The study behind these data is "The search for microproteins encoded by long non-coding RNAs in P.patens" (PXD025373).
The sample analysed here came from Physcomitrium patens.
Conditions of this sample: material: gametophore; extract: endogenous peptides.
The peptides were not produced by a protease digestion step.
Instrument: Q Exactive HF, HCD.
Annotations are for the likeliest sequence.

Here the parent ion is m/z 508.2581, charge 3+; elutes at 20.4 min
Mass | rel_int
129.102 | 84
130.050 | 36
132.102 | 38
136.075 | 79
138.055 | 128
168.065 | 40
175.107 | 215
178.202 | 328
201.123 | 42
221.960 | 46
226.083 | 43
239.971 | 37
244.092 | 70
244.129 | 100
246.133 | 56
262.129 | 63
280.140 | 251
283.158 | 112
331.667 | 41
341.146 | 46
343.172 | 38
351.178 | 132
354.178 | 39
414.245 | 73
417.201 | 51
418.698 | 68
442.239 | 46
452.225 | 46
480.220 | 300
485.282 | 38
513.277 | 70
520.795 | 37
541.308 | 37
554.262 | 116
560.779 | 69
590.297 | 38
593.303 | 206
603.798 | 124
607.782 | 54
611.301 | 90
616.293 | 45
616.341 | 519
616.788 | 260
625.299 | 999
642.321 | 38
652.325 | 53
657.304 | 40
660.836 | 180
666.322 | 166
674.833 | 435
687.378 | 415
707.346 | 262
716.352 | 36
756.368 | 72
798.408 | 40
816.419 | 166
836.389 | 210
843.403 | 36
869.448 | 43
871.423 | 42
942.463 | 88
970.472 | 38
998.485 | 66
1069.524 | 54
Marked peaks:
175.107  y2
616.341  y6
687.378  y7
816.419  y8
280.140  b3
351.178  b4
480.220  b5
593.303  b6
707.346  b7
354.178  b7++
836.389  b8
418.698  b8++
560.779  b11++
625.299  b12++
674.833  b13++
541.308  y5-H2O
798.408  y8-H2O
513.277  y10-H2O++
262.129  b3-H2O
616.293  b12-H2O++
616.788  b12-NH3++
666.322  b13-NH3++
452.225  a5
226.083  int. NE-H2O
244.092  int. NE
343.172  int. GRE
442.239  int. GREV
Match: AAHAEINEAGREVVG
Reliability: 99%
PTMs: none | Monoisotopic mass: 1521.7536 Da | Precursor mass error: -0.7 ppm | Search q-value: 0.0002 | Source protein: Ovalbumin (SERPINB14, P01012) | Location: 330-344 | Taxon: Gallus gallus | Order taken from the database: A1-H3, G10-R11, V14-G15